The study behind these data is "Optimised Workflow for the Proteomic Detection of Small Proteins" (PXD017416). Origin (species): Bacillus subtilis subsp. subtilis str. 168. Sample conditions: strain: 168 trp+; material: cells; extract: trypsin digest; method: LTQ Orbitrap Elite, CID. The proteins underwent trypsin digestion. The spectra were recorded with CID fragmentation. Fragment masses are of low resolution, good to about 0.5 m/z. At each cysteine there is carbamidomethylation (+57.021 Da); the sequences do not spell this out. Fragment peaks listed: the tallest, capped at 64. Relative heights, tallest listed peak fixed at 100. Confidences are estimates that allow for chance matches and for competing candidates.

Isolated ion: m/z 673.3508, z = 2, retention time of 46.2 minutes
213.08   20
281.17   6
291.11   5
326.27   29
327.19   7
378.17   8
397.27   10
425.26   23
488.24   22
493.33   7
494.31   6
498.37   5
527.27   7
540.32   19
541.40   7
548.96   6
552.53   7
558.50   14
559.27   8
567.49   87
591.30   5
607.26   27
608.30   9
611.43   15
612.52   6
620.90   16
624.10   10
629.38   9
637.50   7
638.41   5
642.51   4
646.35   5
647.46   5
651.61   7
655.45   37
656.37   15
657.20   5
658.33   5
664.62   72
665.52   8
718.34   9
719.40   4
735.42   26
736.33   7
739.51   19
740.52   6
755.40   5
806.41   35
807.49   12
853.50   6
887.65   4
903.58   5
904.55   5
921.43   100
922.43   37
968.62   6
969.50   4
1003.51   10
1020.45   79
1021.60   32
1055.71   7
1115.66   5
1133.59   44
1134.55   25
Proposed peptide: no confident match
Observed mass: 1344.687 Da